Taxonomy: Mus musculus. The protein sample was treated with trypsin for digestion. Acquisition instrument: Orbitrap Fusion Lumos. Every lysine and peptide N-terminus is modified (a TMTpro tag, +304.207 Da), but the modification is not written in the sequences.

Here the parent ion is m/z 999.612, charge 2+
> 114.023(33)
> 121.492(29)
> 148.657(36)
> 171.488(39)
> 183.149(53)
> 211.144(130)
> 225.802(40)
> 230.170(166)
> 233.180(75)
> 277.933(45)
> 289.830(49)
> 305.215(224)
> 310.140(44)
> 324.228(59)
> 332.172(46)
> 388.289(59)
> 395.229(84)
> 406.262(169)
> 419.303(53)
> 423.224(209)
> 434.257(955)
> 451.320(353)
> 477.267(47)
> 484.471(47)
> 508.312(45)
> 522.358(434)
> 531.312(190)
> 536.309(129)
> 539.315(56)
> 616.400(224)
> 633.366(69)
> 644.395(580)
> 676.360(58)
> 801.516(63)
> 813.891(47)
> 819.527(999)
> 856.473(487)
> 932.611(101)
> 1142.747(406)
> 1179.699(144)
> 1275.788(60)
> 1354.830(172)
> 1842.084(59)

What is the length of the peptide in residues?
Residues: 13.

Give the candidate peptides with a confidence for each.
EPIPDPLLPTVAK (0.99)

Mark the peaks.
183.149 internal PI-CO | 211.144 internal PI | 305.215 tag ion | 310.140 internal PDP | 324.228 internal PLL | 406.262 a1 | 423.224 internal PIPD | 434.257 b1 | 451.320 y1 | 522.358 y2 | 531.312 b2 | 536.309 internal PDPLL | 616.400 a3 | 644.395 b3 | 801.516 y5-H2O | 819.527 y5 | 856.473 b5 | 932.611 y6 | 1142.747 y8 | 1179.699 b8 | 1354.830 y10

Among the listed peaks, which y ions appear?
y1, y2, y5, y6, y8 and y10.